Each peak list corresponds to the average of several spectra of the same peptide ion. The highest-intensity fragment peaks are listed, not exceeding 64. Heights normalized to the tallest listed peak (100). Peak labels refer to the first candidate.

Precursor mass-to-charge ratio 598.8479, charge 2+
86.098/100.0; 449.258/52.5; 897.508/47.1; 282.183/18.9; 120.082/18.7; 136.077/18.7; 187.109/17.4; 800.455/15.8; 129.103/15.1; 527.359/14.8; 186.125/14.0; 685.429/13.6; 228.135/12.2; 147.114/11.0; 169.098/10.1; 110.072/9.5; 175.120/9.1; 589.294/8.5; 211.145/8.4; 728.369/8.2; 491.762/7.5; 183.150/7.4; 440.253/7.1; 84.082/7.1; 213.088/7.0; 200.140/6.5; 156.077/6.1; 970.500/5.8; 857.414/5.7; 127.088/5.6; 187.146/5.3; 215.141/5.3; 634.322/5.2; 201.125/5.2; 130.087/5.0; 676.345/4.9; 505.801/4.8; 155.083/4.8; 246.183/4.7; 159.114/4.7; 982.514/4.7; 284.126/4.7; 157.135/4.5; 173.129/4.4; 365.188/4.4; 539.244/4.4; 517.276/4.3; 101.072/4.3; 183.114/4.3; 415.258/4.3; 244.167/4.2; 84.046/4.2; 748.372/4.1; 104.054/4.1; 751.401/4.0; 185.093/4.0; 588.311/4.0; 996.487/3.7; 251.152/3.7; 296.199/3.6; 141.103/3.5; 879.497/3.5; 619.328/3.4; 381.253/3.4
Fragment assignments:
147.114: y1 +K
246.183: y2 +V
527.359: y5 +PAI
685.429: y7 +GT
800.455: y8 +D
897.508: y9 +P
449.258: y9²⁺
505.801: y10²⁺ +L
187.109: b2 +VS
129.103: y1-H2O
130.087: y1-NH3
879.497: y9-H2O
440.253: y9-H2O²⁺
169.098: b2-H2O
282.183: b3-H2O
159.114: a2
173.129: int SL-CO
183.114: int SL-H2O
183.150: int LP-CO
185.093: int PD-CO
201.125: int SL
211.145: int LP
213.088: int PD
381.253: int PAIV
539.244: int PDGTPA
84.082: K-NH3 immonium
86.098: L/I immonium
Putative IDs:
- VSLPDGTPAIVK - very strong, 99%
PTMs: none
Backbone bonds with an ion: 7 of 11
Residues whose order the peaks leave open: V1-S2, G6-T7, P8-I10

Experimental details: Sampled organism(s): Escherichia coli. Ion dissociation was performed by HCD.